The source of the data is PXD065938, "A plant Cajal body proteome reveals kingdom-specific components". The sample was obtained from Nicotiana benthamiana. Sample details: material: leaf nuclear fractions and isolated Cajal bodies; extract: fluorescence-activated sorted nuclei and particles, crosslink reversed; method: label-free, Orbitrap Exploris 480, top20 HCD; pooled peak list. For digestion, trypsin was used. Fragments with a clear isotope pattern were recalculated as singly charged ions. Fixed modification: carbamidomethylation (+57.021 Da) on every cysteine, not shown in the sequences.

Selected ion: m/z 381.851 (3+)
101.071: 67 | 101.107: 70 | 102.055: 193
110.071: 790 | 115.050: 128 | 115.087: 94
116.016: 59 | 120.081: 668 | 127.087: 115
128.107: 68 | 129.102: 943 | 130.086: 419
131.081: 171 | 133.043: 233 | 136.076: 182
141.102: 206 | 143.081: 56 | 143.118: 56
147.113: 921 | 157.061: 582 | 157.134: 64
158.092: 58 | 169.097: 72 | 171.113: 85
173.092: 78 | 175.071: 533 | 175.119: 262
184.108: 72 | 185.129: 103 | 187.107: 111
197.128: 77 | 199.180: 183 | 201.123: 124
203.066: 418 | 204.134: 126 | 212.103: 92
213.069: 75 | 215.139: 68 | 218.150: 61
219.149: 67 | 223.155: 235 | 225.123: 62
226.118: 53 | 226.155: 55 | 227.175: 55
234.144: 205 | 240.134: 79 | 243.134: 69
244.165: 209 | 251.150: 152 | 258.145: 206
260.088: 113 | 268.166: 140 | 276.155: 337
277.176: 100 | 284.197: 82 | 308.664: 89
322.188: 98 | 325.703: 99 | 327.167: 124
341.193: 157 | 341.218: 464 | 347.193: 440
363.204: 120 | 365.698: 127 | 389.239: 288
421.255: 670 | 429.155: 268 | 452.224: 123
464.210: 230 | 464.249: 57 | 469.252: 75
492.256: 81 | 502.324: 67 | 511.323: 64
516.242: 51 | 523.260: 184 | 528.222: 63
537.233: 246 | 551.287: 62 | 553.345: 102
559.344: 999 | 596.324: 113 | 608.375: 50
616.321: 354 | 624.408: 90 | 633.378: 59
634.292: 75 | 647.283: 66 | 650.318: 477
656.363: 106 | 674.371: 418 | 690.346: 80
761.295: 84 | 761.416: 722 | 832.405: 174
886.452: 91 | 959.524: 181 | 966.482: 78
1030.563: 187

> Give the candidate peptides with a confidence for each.
CPNGVFQHGK
Match confidence: 99%

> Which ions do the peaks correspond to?
y1 (147.113) | y2 (204.134) | y3 (341.193) | y4 (469.252) | y5 (616.321) | y5 2+ (308.664) | y8 (886.452) | y9 2+ (492.256) | b4 (429.155) | b5 (528.222) | y1-H2O (129.102) | y1-NH3 (130.086) | y2-NH3 (187.107) | y4-NH3 (452.224) | y9-NH3 (966.482) | a1 (133.043) | immonium Q (101.071) | immonium K (101.107) | immonium H (110.071) | immonium F (120.081)

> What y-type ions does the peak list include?
y1, y2, y3, y4, y5, y8 and y9.

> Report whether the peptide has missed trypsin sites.
Zero.